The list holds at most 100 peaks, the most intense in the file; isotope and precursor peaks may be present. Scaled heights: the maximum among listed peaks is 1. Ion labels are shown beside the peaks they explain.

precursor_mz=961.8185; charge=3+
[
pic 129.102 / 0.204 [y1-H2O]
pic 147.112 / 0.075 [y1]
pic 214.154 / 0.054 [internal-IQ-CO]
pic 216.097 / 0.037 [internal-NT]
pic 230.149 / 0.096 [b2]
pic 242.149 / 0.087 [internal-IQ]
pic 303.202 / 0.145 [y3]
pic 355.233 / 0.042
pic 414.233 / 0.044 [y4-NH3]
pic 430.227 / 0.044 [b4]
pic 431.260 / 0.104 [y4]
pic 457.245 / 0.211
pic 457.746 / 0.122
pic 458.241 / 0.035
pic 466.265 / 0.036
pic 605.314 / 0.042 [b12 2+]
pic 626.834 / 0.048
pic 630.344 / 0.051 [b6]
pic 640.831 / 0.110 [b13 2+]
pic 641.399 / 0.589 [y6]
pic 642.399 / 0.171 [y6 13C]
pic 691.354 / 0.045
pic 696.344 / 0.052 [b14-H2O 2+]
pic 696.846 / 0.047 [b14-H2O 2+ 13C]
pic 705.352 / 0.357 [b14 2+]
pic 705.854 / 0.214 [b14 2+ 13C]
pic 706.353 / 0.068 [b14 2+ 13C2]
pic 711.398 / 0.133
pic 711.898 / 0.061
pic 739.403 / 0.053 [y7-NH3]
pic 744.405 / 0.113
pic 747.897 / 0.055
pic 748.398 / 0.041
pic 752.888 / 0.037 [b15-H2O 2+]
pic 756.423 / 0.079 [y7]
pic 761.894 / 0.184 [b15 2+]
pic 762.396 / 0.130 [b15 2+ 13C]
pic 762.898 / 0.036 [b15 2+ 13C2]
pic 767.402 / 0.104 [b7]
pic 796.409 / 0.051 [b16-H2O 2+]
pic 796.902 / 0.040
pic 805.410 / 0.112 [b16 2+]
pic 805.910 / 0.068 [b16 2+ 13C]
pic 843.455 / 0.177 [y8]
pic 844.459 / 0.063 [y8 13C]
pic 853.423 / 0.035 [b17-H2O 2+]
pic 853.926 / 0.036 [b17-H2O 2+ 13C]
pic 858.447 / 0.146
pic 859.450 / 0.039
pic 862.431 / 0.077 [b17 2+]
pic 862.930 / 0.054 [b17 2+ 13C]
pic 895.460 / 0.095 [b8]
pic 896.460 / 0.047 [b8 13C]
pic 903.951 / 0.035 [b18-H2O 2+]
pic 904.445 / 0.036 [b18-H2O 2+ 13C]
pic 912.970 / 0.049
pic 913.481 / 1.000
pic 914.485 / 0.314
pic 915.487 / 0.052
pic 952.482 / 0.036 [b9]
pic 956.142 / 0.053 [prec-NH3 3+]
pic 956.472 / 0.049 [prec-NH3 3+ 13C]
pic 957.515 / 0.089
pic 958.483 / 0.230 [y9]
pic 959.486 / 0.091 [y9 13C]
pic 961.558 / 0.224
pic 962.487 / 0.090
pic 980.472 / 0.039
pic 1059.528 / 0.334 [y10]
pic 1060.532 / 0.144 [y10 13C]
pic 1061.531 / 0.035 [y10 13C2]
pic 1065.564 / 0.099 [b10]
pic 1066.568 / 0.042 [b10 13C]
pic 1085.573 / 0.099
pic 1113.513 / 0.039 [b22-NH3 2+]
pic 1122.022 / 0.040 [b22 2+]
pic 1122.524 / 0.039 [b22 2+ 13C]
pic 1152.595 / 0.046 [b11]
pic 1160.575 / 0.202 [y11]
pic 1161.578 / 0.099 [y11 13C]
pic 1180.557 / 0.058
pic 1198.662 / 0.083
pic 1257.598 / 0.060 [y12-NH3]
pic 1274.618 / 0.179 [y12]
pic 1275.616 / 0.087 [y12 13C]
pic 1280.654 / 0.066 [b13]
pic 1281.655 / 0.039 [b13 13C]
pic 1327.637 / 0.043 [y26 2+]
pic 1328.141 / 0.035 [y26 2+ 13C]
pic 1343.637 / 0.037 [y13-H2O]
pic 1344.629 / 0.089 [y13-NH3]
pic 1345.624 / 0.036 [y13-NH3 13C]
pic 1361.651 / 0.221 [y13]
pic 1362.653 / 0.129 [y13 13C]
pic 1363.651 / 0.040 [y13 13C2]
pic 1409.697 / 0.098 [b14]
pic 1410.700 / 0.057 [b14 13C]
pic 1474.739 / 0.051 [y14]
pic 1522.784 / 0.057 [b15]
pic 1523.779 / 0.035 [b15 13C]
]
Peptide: TKAESLHQGLSGAELSNTTDSDPIQGVK
Confidence: high
Mods: none
Molecular formula: C120H199N35O47
Precursor mass error: +2.7 ppm
Share of listed intensity explained: 68%
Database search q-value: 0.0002
Protein: peptidase Do (VC_0566, Q9KUF5)
Position in protein: 367-394
Species: Vibrio cholerae
Neutral mass: 2882.434 Da
Order not fixed by the main ion series: T1-K2, A3-E4, S5-L6, P23-I24, G26-V27

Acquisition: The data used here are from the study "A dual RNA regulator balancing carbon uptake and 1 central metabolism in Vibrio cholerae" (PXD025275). Taxon: Vibrio cholerae O1 biovar El Tor str. N16961. Sample details: material: cell lysate immunoprecipitate; genotype: wild type with SPA-tagged vcdP over-expression plasmid; treatment: anti-FLAG pull-down; medium: LB; time: mid-log phase. The sample was digested using trypsin. Fragmentation by HCD; spectra measured on Q Exactive Plus.